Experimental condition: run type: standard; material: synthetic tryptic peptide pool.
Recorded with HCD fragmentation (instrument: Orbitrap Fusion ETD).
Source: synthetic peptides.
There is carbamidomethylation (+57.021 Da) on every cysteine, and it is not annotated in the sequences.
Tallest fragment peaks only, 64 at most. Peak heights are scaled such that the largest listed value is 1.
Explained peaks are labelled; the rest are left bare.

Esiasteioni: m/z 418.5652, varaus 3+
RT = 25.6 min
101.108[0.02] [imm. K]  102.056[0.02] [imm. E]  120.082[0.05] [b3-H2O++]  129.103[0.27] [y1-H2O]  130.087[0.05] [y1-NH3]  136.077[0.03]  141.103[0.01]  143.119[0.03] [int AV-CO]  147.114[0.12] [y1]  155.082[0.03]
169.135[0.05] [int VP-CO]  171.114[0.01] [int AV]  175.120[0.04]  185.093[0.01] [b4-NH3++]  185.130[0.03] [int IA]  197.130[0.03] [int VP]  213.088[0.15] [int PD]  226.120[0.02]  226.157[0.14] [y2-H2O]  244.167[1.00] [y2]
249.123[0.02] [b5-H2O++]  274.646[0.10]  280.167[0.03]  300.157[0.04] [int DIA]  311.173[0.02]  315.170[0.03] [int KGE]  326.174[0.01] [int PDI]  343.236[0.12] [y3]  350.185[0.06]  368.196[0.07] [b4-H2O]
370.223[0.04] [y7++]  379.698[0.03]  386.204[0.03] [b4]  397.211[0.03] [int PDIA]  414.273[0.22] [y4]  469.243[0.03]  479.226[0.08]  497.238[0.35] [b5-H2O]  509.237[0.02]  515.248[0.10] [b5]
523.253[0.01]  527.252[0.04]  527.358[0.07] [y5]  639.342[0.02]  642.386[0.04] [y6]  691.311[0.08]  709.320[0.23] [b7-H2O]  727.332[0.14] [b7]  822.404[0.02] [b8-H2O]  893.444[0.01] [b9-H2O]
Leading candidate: AKGEEPDIAVPK (confidence 0.99)
Precursor mass error: +5.9 ppm; Explained intensity: 84%; Bond coverage: 8 of 11; Neutral mass: 1252.674 Da; Termini: one end was not made by the enzyme; Stretches of unproven order: A1-E4